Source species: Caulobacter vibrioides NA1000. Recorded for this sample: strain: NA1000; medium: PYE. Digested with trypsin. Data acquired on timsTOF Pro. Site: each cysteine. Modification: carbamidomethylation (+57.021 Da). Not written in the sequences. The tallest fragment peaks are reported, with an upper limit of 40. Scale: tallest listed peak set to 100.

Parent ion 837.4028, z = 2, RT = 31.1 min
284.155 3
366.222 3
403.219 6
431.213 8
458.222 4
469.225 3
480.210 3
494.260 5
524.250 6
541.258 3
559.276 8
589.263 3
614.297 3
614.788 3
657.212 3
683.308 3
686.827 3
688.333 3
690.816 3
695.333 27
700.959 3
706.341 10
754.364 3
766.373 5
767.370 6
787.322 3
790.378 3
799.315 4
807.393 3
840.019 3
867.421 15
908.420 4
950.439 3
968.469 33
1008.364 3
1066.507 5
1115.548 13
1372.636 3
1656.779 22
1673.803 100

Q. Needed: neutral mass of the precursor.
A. 1672.791 Da, obtained as 2 × (m/z − 1.00728).

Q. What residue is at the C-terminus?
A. K, lysine.

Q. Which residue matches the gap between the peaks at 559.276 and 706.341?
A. The step is 147.065; phenylalanine (F) has residue mass 147.068 and matches it.

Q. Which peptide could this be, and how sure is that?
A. TTVEQFTTASNQ[+0.9840]AFK
Posterior probability: 0.90
Other possibilities: TTVEQFTTASN[+0.9840]QAFK (0.05)
Too few site-determining ions to place the modification firmly.

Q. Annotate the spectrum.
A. a4 (403.219), b4 (431.213), int TVEQ (458.222), y4 (494.260), b5-H2O (541.258), b5 (559.276), y12^2 (686.827), b6-H2O (688.333), y6 (695.333), b6 (706.341), y7 (766.373), b7 (807.393), y8 (867.421), y9 (968.469), b10 (1066.507), y10 (1115.548), y12 (1372.636), p (1673.803)